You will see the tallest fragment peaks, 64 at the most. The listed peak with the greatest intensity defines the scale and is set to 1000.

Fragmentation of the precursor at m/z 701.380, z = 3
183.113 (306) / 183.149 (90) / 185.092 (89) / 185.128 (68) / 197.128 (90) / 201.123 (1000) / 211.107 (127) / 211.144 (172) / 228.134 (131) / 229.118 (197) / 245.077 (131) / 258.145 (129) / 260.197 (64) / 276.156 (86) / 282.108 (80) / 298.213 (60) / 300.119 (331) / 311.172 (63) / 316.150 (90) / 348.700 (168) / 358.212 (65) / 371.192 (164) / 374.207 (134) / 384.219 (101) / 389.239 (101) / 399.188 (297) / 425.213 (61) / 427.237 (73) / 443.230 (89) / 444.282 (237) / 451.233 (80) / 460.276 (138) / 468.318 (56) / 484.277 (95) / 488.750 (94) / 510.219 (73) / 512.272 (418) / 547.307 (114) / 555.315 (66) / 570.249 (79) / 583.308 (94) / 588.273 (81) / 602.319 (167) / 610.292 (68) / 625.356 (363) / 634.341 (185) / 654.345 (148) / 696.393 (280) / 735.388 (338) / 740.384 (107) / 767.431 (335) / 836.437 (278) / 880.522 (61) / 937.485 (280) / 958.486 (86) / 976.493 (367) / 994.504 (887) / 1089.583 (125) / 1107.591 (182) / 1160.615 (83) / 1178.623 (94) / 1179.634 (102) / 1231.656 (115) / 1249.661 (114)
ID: EVPSDVLIAAIGTTTSSALEK [99%]
Formula: C91H156N22O34
Calculated monoisotopic mass: 2101.1154 Da
Bonds covered: 14 of 20
Taxon: Chlorobaculum tepidum
Measured neutral mass: 2101.118 Da
Residues the ladder does not order: E1-V2, P3-L7, E20-K21
Peak assignments:
mz,ion
201.123,a2
994.504,y10
512.272,PSDVL internal
976.493,y10-H2O
625.356,PSDVLI internal
735.388,y7
300.119,PSD internal
399.188,VPSD internal
937.485,y9
836.437,y8
229.118,b2
634.341,y6
1107.591,y11
460.276,y4
258.145,y2-H2O
211.107,b2-H2O
1089.583,y11-H2O
1231.656,y13-H2O
547.307,y5
1249.661,y13
740.384,b7
1179.634,y12+i
389.239,y3
488.750,y10-H2O(2+)
1178.623,y12
197.128,VP internal
185.092,PS internal
276.156,y2
1160.615,y12-H2O
282.108,PSD-H2O internal
510.219,b5-H2O
185.128,IA internal
298.213,LIA internal

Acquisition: Material from Chlorobaculum tepidum TLS was analysed. The digestion used trypsin. Peptide fragmentation: HCD.